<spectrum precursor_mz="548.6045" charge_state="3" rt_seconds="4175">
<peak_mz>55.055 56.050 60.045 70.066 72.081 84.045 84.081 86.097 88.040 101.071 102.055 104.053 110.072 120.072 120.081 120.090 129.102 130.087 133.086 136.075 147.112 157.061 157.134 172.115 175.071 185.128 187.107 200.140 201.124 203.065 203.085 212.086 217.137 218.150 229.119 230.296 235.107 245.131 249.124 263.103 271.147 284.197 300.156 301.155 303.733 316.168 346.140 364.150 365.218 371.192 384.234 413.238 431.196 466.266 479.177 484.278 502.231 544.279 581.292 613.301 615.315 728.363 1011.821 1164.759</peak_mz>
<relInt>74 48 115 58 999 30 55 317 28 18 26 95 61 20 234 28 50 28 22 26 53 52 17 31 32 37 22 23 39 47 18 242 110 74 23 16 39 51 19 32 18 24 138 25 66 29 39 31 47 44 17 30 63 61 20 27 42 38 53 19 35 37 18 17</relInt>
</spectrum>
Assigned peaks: Imm-S = 60.045 | Imm-V = 72.081 | Imm-K-NH3 = 84.081 | Imm-L/I = 86.097 | Imm-D = 88.040 | Imm-M = 104.053 | Imm-F = 120.081 | y1-H2O = 129.102 | y1-NH3 = 130.087 | y1 = 147.112 | internal LA-CO = 157.134 | internal SD-CO = 175.071 | internal LA = 185.128 | internal VS = 187.107 | y2-H2O = 200.140 | y2-NH3 = 201.124 | internal SD = 203.065 | a2 = 217.137 | y2 = 218.150 | internal DL = 229.119 | internal DF-CO = 235.107 | b2 = 245.131 | internal TF = 249.124 | internal DF = 263.103 | internal LAV = 284.197 | internal LAD = 300.156 | b3 = 316.168 | internal FDT-H2O = 346.140 | internal FDT = 364.150 | y3 = 365.218 | internal ADLA = 371.192 | internal LADL = 413.238 | b4 = 431.196 | y4 = 466.266 | internal DFDT = 479.177 | b5 = 544.279 | y5 = 581.292 | b6 = 615.315 | y6 = 728.363
Suggested sequence: MLADLAVSDFDTFAK
Certainty: firm
Close rivals: none
Mods: none
Elemental formula: C74H114N16O24S
Cleavages seen: 11 of 14
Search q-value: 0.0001
Taxon: Fructobacillus tropaeoli
Observed mass: 1642.792 Da
Residues the ladder does not order: M1-L2, V7-D9

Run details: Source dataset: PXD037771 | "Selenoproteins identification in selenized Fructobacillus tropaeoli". Organism(s): Fructobacillus tropaeoli. Sample details: strain: CRL 2034; material: cell-free extract; medium: MRSf; time: 24 h growth; extract: size-exclusion chromatography selenium peak fraction, trypsin digest. Enzyme used for proteolysis: trypsin. Mass spectrometer Q Exactive HF, fragmentation HCD.